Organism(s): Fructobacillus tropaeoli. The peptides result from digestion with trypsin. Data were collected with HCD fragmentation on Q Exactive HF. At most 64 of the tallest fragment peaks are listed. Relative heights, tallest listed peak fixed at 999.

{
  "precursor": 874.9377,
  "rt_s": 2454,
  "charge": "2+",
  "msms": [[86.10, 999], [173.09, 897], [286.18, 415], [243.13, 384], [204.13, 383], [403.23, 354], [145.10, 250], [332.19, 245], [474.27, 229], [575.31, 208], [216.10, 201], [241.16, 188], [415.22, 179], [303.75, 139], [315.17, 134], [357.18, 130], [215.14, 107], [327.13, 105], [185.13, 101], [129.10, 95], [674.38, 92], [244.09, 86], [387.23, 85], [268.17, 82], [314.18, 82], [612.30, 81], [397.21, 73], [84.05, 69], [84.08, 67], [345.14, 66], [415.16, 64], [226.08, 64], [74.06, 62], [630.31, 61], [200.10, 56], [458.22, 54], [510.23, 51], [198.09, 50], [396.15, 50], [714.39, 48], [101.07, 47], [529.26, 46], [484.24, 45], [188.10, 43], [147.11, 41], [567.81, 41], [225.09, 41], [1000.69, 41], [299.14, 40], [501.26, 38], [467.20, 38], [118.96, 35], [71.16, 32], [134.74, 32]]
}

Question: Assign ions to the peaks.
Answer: y1 (147.11), y2 (204.13), y3 (332.19), y4 (403.23), y5 (474.27), y6 (575.31), y7 (674.38), b2 (173.09), b3 (286.18), b4 (415.22), b5 (529.26), b6 (630.31), y1-H2O (129.10), y3-H2O (314.18), y3-NH3 (315.17), b3-H2O (268.17), b4-H2O (397.21), b6-H2O (612.30), a1 (74.06), a2 (145.10), a5 (501.26), int(AL) (185.13), int(NT-CO) (188.10), int(NT-H2O) (198.09), int(AQ) (200.10), int(LE-CO) (215.14), int(NT) (216.10), int(EN-H2O) (226.08), int(LE) (243.13), int(EN) (244.09), int(ENT-H2O) (327.13), int(ENT) (345.14), int(LEN) (357.18), int(LENT) (458.22), immonium E-H2O (84.05), immonium K-NH3 (84.08), immonium L/I (86.10), immonium Q (101.07)

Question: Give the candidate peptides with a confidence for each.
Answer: TALENTSATADVTAAQGK
Chance of being right: 99%

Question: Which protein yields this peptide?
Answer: Exopolysaccharide export protein/domain GumC/Wzc1 (GumC) (R53137_KAKDMLNK_00104, A0ABN9YNG7), residues 1819 to 1836.

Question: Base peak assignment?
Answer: It is immonium L/I at m/z 86.10: the immonium ion of leucine or isoleucine.